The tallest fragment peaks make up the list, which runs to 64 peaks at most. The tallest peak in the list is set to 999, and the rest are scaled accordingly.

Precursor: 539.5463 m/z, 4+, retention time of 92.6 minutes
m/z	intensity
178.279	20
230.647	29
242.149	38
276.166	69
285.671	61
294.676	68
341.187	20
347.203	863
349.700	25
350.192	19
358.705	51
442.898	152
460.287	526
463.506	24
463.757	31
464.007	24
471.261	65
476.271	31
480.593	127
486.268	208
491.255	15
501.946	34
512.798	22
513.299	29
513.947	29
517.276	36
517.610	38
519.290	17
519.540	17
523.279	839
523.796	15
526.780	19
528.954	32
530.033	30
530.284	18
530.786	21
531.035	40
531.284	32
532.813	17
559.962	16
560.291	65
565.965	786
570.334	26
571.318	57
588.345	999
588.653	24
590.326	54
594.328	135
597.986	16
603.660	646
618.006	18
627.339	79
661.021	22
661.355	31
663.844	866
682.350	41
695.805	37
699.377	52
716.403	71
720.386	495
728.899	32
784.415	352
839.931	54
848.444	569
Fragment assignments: y4++ 230.647, int(LQ) 242.149, y2 276.166, y5-H2O++ 285.671, y5++ 294.676, y3 347.203, y6-H2O++ 349.700, y6-NH3++ 350.192, y6++ 358.705, b11+++ 442.898, y4 460.287, b8++ 476.271, b12+++ 480.593, b13+++ 523.279, y13+++ 530.284, b9++ 532.813, b14+++ 565.965, y5-H2O 570.334, y5-NH3 571.318, y5 588.345, b10++ 590.326, b15+++ 603.660, b16+++ 627.339, b17+++ 661.021, b17+++ 13C 661.355, b11++ 663.844, y6-NH3 699.377, y6 716.403, b12++ 720.386, b13++ 784.415, b14-NH3++ 839.931, b14++ 848.444
Peptide candidates:
#1 ALRPEVERLDM[Oxidation]LQQIATR 0.99
Chemical formula: C91H159N29O29S
Calculated mass: 2154.1579 Da
Explained intensity: 87%
Backbone bonds with an ion: 11 of 17
Source protein: Dystonin (Dst, Q91ZU6)
Taxon: Mus musculus
Precursor neutral mass: 2154.156 Da

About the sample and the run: Sample source (organism): Mus musculus. Sample details: material: hippocampal synaptosomes; treatment: DSSO cross-linking. Proteins were cut into peptides with trypsin. Acquisition details: instrument LTQ Orbitrap, fragmentation CID.